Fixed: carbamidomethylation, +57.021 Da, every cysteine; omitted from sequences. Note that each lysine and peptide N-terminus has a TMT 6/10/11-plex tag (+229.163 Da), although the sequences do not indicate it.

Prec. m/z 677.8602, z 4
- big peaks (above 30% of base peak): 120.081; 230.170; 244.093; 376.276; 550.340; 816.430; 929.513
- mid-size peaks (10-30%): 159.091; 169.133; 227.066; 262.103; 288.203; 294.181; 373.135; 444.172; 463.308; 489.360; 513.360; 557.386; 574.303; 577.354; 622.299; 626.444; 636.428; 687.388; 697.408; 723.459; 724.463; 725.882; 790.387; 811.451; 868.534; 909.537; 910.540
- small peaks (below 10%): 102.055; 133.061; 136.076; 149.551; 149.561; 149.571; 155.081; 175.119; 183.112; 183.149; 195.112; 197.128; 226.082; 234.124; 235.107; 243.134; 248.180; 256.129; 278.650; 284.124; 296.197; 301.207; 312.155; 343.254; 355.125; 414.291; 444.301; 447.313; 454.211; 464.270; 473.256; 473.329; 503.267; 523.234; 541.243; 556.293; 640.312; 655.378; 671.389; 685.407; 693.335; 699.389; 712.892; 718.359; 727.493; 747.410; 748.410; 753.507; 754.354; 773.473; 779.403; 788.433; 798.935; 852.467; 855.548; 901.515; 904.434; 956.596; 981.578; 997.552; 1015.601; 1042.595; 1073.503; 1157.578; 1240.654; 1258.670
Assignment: NETLELLSEPPVCSVNFSSK, almost certain, 99%
PTMs: only the fixed ones
Precursor mass error: -1.0 ppm
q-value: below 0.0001
Labelled peaks: 102.055 (E immonium) | 120.081 (F immonium) | 230.170 (intact tag) | 294.181 (internal-PPV) | 376.276 (y1) | 454.211 (internal-PPVC) | 463.308 (y2) | 473.256 (b2) | 541.243 (internal-PPVCS) | 550.340 (y3) | 556.293 (b3-H2O) | 574.303 (b3) | 640.312 (internal-PPVCSV) | 687.388 (b4) | 697.408 (y4) | 725.882 (y11^2) | 788.433 (a5) | 811.451 (y5) | 816.430 (b5) | 901.515 (a6) | 929.513 (b6) | 997.552 (y7) | 1042.595 (b7) | 1157.578 (y8) | 1240.654 (b9-H2O) | 1258.670 (b9)
Looks chimeric with: ITLPVDFVTADKFDENAK/4 at m/z 678.39, with 444.301 (b2) | 447.313 (y2) | 557.386 (b3) | 753.507 (b5) | 868.534 (b6) | 1015.601 (b7)

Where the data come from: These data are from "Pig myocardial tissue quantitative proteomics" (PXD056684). Material from Sus scrofa domesticus was analysed. Peptides were generated by digestion with trypsin. For these measurements the instrument was Orbitrap Fusion and fragmentation was done by HCD.